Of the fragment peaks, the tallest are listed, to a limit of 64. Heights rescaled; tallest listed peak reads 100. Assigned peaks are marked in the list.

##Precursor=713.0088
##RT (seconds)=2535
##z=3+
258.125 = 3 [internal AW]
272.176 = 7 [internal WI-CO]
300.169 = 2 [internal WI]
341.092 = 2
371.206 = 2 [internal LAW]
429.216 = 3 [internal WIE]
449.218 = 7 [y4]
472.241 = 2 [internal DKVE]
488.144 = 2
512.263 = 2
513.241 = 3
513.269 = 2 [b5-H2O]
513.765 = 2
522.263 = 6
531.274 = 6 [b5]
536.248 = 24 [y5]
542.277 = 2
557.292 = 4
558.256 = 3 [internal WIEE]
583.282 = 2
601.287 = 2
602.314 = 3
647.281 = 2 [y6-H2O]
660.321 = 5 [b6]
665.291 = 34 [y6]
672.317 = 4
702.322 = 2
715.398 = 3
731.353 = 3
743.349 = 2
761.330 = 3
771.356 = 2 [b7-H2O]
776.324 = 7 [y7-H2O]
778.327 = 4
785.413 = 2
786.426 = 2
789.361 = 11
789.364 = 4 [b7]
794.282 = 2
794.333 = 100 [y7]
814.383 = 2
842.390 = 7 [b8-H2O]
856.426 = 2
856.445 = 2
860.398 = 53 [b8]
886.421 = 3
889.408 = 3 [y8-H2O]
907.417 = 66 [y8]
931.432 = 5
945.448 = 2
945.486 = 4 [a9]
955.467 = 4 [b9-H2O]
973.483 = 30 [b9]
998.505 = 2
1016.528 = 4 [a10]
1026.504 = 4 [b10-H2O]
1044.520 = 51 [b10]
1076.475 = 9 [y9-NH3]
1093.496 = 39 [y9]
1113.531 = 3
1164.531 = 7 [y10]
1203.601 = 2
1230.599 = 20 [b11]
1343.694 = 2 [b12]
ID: STDKVEEALAWIEESC[+57.0215]AAK
Match probability: 0.99
Elemental formula: C91H145N23O34S; Matched intensity: 85%; Cleavages seen: 11 of 18; Protein's organism: Caulobacter vibrioides; Observed mass: 2136.005 Da

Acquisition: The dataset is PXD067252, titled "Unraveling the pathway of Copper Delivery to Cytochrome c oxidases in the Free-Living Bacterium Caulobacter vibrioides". The sample was sourced from Caulobacter vibrioides NA1000. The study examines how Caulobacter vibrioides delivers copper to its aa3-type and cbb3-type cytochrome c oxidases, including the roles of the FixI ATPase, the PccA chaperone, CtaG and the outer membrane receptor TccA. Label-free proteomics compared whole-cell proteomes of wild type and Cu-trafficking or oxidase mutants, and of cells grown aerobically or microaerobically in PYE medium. Conditions of this sample: strain: NA1000; material: whole cells. Peptides were produced with trypsin as the protease. Tandem mass spectra were obtained on timsTOF Pro.